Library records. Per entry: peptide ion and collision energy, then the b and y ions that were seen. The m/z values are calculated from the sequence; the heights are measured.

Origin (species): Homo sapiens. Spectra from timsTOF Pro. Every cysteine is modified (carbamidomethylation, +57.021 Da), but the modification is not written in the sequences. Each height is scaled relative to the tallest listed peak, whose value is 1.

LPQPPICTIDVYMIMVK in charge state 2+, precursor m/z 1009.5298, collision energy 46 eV
[339.2027, 1.00] "b3"
[621.3463, 0.63] "y5"
[436.2554, 0.55] "b4"
[246.1812, 0.47] "y2"
[784.4096, 0.39] "y6"
[1679.8569, 0.31] "y14"
[490.3058, 0.28] "y4"
[806.4229, 0.25] "b7"
[883.4780, 0.25] "y7"
[1135.5817, 0.25] "b10"
[998.5049, 0.22] "y8"
[1212.6367, 0.20] "y10"
[377.2217, 0.19] "y3"
[1234.6500, 0.17] "b11"
[1582.8042, 0.09] "y13"
[533.3082, 0.08] "b5"
[646.3923, 0.08] "b6"

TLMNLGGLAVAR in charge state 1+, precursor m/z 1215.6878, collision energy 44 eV
[416.2616, 1.00] "y4"
[1041.5762, 0.81] "b11"
[630.3279, 0.78] "b6"
[970.5390, 0.71] "b10"
[643.3886, 0.37] "y7"
[871.4706, 0.31] "b9"
[687.3494, 0.15] "b7"

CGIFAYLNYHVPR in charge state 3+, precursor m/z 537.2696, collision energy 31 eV
[393.2063, 1.00] "y6 2+"
[508.2990, 0.57] "y4"
[331.1435, 0.49] "b3"
[531.2800, 0.43] "y8 2+"
[566.7985, 0.43] "y9 2+"
[640.3328, 0.43] "y10 2+"
[785.4053, 0.39] "y6"
[272.1717, 0.33] "y2"
[371.2401, 0.33] "y3"
[449.7483, 0.33] "y7 2+"
[1061.5527, 0.24] "y8"
[1132.5898, 0.19] "y9"
[898.4894, 0.18] "y7"
[549.2490, 0.09] "b5"
[671.3624, 0.09] "y5"
[478.2119, 0.08] "b4"

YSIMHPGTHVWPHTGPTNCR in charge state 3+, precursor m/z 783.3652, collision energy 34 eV
[729.3389, 1.00] "b6"
[324.1501, 0.84] "y5 2+"
[562.2713, 0.72] "b10 2+"
[613.2802, 0.67] "y10 2+"
[403.1847, 0.63] "y7 2+"
[520.2405, 0.60] "y9 2+"
[632.2861, 0.57] "b5"
[772.3668, 0.48] "b13 2+"
[858.9048, 0.46] "y15 2+"
[662.8144, 0.45] "y11 2+"
[805.3621, 0.39] "y7"
[512.7371, 0.35] "b9 2+"
[1123.5353, 0.33] "b10"
[655.3110, 0.29] "b11 2+"
[704.3145, 0.25] "y6"
[810.3784, 0.24] "y14 2+"
[1039.4738, 0.15] "y9"
[927.4343, 0.13] "y16 2+"
[1309.6146, 0.12] "b11"

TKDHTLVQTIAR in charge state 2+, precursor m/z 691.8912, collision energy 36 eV
[583.2834, 1.00] "b5"
[687.4148, 0.70] "y6"
[800.4988, 0.70] "y7"
[696.3675, 0.68] "b6"
[359.2401, 0.62] "y3"
[460.2878, 0.60] "y4"
[1208.6633, 0.55] "b11"
[345.1768, 0.49] "b3"
[482.2358, 0.48] "b4"
[901.5466, 0.45] "y8"
[1038.6055, 0.34] "y9"
[588.3464, 0.31] "y5"
[1153.6324, 0.31] "y10"
[230.1499, 0.30] "b2"
[795.4359, 0.23] "b7"

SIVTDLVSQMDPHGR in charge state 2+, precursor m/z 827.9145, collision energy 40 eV
[466.2521, 1.00] "y4"
[629.3505, 0.98] "b6"
[927.4102, 0.60] "y8"
[712.3195, 0.58] "y6"
[369.1993, 0.53] "y3"
[401.2395, 0.52] "b4"
[1355.6372, 0.40] "y12"
[201.1234, 0.35] "b2"
[516.2664, 0.33] "b5"
[1139.5626, 0.32] "y10"
[1254.5896, 0.32] "y11"
[728.4189, 0.31] "b7"
[581.2791, 0.28] "y5"
[840.3781, 0.26] "y7"
[815.4509, 0.22] "b8"
[1074.5499, 0.22] "b10"
[232.1404, 0.19] "y2"
[943.5095, 0.17] "b9"
[1026.4785, 0.16] "y9"
[300.1918, 0.16] "b3"
[1189.5769, 0.09] "b11"

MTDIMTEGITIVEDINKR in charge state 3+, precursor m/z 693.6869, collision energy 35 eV
[873.4789, 1.00] "y7"
[986.5629, 0.76] "y8"
[530.3409, 0.49] "y4"
[629.3617, 0.48] "y11 2+"
[923.9826, 0.47] "y16 2+"
[774.4105, 0.44] "y6"
[879.3586, 0.44] "b8"
[417.2568, 0.42] "y3"
[265.6741, 0.41] "y4 2+"
[1087.6106, 0.38] "y9"
[809.9271, 0.32] "y14 2+"
[544.3090, 0.31] "y9 2+"
[693.8830, 0.25] "y12 2+"
[437.2431, 0.24] "y7 2+"
[592.2469, 0.24] "b5"
[233.0954, 0.23] "b2"
[348.1224, 0.23] "b3"
[744.4069, 0.22] "y13 2+"
[645.3679, 0.10] "y5"
[1093.4904, 0.08] "b10"